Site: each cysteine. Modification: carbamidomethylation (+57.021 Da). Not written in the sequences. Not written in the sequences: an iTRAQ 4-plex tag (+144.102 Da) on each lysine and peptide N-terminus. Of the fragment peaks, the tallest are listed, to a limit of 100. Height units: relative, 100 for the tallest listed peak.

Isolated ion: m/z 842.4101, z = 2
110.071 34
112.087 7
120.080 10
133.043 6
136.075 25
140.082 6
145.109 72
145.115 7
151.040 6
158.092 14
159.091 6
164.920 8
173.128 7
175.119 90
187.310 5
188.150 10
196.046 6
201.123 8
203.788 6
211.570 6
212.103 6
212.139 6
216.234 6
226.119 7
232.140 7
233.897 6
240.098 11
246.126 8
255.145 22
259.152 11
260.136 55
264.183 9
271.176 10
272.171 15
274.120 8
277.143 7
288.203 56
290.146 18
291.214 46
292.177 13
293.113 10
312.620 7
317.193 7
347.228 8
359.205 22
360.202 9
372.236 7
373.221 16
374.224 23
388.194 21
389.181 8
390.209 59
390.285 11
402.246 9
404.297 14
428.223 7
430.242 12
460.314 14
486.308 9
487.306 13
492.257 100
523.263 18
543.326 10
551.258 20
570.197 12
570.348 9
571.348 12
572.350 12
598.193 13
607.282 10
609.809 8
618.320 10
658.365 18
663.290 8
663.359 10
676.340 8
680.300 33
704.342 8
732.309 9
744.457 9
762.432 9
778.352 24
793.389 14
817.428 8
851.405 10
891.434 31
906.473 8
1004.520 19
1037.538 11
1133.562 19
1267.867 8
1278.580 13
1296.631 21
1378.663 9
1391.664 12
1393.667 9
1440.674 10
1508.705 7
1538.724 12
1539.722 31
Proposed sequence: DQYELLCLDNTR (confidence 99%)
PTMs: only the fixed ones
Calculated monoisotopic mass: 1682.8056 Da
Precursor mass error: +0.0 ppm
Matched intensity: 37%
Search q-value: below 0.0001
Protein: Serotransferrin (Tf, Q921I1)
Position in protein: 240-251
Organism: Mus musculus
Observed mass: 1682.806 Da
Order taken from the database: L8-D9, N10-T11
Annotated peaks: 175.119: y1+, 390.209: y3+, 618.320: y5+, 778.352: y6+, 891.434: y7+, 1004.520: y8+, 1133.562: y9+, 1296.631: y10+, 260.136: b1+, 388.194: b2+, 551.258: b3+, 680.300: b4+, 793.389: b5+, 906.473: b6+, 158.092: y1-NH3+, 232.140: a1+, 360.202: a2+, 523.263: a3+, 112.087: imm R-NH3, 133.043: imm C(cam), 136.075: imm Y, 145.109: tag ion

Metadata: Species of origin: Mus musculus. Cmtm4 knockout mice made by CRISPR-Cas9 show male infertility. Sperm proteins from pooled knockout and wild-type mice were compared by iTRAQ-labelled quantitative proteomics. Conditions of this sample: material: sperm; itraq mix: Cmtm4 knockout and wild type. Digest: trypsin. Data acquired on Q Exactive.